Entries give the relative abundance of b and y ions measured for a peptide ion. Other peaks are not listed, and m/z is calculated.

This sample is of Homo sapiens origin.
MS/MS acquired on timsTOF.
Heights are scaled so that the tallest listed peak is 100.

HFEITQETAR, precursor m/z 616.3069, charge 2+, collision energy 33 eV
285.135|70 = b2
414.177|72 = b3
476.246|100 = y4
527.261|91 = b4
604.305|45 = y5
628.309|53 = b5
705.353|55 = y6
818.437|74 = y7
947.479|39 = y8
1094.548|7 = y9

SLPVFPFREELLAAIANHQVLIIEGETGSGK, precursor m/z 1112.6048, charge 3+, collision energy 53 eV
298.176|61 = b3
348.188|59 = y4
635.299|78 = y7
764.342|67 = y8
877.426|40 = y9
883.476|100 = y17++
990.510|50 = y10
1103.594|47 = y11
1173.652|32 = b21++
1202.663|24 = y12
1330.721|72 = y13

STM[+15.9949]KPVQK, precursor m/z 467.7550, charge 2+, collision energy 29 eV
374.240|75 = y3
464.217|95 = b4
471.293|100 = y4
599.388|64 = y5
660.339|84 = b6
746.423|83 = y6

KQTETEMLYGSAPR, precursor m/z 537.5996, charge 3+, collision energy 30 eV
272.172|35 = y2
430.241|53 = y4
487.251|22 = b4
487.262|68 = y5
562.774|49 = y10++
588.299|53 = b5
650.326|28 = y6
717.341|49 = b6
763.410|31 = y7
848.382|100 = b7
961.466|35 = b8

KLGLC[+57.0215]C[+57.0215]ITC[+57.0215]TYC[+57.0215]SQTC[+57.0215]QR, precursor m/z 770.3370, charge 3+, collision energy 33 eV
412.292|100 = b4
423.222|43 = b7++
470.192|43 = y7++
473.746|75 = b8++
564.256|41 = y4
602.248|32 = y9++
682.263|47 = y10++
685.817|34 = b11++
692.314|59 = y5
779.346|47 = y6
939.377|79 = y7
1102.440|27 = y8
1203.488|30 = y9

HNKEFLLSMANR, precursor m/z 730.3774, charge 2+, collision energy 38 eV
360.199|44 = y3
491.239|25 = y4
509.247|79 = b4
578.271|100 = y5
656.315|76 = b5
691.356|31 = y6
804.440|41 = y7
882.483|53 = b7
951.508|38 = y8
1080.551|56 = y9
1208.646|24 = y10

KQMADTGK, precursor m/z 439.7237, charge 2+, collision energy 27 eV
204.134|75 = y2
305.182|59 = y3
420.209|65 = y4
491.246|52 = y5
574.265|65 = b5
622.286|70 = y6
732.334|32 = b7
750.345|100 = y7

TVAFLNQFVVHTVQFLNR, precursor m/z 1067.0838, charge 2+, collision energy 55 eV
272.160|82 = b3
419.229|69 = b4
532.313|56 = b5
549.314|27 = y4
677.373|16 = y5
877.489|46 = y7
921.483|100 = b8
1014.548|63 = y8
1113.616|9 = y9
1119.620|58 = b10
1601.855|22 = y13

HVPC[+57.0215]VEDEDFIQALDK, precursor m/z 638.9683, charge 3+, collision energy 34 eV
237.135|76 = b2
419.182|67 = b7++
446.261|77 = y4
494.218|58 = b4
574.320|51 = y5
593.286|55 = b5
687.404|100 = y6
827.383|48 = b14++
834.472|46 = y7
837.356|46 = b7
949.499|37 = y8
1078.542|28 = y9
1081.426|48 = b9
1193.568|19 = y10
1322.611|14 = y11

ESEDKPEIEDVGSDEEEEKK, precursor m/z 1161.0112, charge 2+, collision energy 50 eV
404.250|100 = y3
533.293|76 = y4
589.246|51 = b5
993.437|35 = y8
1050.459|63 = y9
1149.527|78 = y10